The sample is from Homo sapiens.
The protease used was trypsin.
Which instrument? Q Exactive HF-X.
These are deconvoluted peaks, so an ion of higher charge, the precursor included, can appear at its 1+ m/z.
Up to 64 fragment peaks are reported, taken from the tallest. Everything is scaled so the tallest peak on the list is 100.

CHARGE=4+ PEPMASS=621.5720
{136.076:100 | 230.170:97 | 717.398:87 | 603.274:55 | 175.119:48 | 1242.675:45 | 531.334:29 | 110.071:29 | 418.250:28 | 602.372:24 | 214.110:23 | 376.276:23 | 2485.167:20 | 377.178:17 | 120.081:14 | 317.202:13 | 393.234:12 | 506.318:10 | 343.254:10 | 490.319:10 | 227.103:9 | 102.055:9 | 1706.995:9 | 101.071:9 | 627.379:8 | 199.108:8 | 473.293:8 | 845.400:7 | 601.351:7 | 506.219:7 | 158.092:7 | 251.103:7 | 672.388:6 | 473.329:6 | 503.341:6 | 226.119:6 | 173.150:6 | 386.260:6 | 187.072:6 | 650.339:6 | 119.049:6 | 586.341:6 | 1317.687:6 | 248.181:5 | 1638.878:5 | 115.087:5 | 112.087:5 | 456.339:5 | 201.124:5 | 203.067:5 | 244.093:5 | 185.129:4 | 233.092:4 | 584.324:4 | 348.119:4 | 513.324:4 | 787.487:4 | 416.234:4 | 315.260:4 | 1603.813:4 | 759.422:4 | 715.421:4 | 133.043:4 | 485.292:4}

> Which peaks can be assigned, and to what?
101.071 imm Q, 102.055 imm E, 112.087 imm R-NH3, 136.076 imm Y, 158.092 y1-NH3, 175.119 y1, 185.129 internal LA, 187.072 internal AD, 199.108 internal EP-CO, 203.067 internal SD, 227.103 internal EP, 230.170 cleaved tag, 233.092 internal YS-H2O, 251.103 internal YS, 317.202 b1, 377.178 y3, 418.250 b2, 473.293 internal K(tmt)D, 503.341 a3, 506.219 y4, 513.324 b3-H2O, 531.334 b3, 601.351 internal QK(tmt)D, 602.372 b4, 603.274 y5, 650.339 y9-H2O(2+), 672.388 internal AQK(tmt)D, 715.421 internal K(tmt)DLE, 717.398 b5, 845.400 y7, 1317.687 y9, 1603.813 y12, 1638.878 b11

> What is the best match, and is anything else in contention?
#1 (tmt)-STLADYSAQK(tmt)DLEPESDR [confident, 99%]

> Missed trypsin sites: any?
1 missed, following K10.

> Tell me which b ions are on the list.
b1, b2, b3, b4, b5 and b11.

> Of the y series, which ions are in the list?
y1, y3, y4, y5, y7, y9 and y12.

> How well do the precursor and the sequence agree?
The theoretical m/z is 621.5721, which gives an error of -0.2 ppm.